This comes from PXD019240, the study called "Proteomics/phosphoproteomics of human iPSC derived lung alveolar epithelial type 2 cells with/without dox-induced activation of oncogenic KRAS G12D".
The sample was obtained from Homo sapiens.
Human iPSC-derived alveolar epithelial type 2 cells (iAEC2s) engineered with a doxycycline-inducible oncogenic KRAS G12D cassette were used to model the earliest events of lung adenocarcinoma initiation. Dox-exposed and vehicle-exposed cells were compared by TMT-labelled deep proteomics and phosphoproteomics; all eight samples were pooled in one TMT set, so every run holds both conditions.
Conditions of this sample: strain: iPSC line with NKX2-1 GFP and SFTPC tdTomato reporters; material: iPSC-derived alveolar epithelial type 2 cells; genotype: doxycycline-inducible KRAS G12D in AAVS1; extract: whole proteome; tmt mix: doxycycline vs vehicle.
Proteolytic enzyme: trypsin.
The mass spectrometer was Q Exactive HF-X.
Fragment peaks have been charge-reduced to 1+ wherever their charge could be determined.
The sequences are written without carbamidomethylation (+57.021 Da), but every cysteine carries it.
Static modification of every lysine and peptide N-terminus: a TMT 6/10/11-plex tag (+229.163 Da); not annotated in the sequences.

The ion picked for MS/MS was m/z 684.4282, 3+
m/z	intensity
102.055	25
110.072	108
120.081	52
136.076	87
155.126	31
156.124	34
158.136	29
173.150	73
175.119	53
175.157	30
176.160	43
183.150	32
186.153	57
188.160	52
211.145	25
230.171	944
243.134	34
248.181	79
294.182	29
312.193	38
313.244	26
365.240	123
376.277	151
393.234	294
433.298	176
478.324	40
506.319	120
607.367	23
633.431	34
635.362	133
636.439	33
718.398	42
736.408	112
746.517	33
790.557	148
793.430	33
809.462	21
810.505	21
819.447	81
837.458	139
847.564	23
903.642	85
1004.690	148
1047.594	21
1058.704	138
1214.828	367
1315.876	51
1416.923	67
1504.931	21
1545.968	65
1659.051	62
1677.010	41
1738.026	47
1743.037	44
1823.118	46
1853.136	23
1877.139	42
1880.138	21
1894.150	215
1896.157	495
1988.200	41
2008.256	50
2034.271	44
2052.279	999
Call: YIETTPLTIKGK
Assignment confidence: 99%
Chemical formula: C87[13C]12H166N17[15N]3O25; Theoretical neutral mass: 2050.2647 Da; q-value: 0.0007; Organism: Homo sapiens
Marked peaks:
102.055  immonium E
136.076  immonium Y
230.171  cleaved tag
294.182  int(TPL-H2O)
312.193  int(TPL)
365.240  a(1)
376.277  y(1)
393.234  b(1)
433.298  y(2)
478.324  a(2)
506.319  b(2)
607.367  a(3)
635.362  b(3)
718.398  b(4)-H2O
736.408  b(4)
790.557  y(3)
809.462  a(5)
819.447  b(5)-H2O
837.458  b(5)
903.642  y(4)
1004.690  y(5)
1047.594  b(7)
1214.828  y(7)
1315.876  y(8)
1416.923  y(9)
1545.968  y(10)
1659.051  y(11)